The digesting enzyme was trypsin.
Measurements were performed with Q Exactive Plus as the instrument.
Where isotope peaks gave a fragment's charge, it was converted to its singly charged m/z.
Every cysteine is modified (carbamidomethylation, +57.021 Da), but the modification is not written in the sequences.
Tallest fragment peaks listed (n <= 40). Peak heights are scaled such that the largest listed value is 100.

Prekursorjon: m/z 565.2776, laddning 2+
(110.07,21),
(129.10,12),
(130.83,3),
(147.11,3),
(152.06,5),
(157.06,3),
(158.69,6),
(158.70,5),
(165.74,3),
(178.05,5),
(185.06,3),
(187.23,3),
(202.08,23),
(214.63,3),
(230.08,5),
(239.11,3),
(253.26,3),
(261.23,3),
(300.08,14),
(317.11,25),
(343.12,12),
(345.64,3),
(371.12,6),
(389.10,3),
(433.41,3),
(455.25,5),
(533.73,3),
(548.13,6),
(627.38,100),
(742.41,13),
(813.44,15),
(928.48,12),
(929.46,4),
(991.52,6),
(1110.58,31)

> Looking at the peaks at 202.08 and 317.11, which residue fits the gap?
Subtraction gives 115.03, which matches the residue mass of aspartate (D) (115.03).

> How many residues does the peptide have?
Residue count: 11.

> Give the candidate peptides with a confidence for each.
SNDADPGLNVK
Estimated probability: 0.99
Not ruled out: none

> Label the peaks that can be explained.
y6: 627.38
b3: 317.11
b2: 202.08
y8: 813.44
b3-NH3: 300.08
y7: 742.41
y1-H2O: 129.10
y9: 928.48
b4-NH3: 371.12
b2-NH3: 185.06
y1: 147.11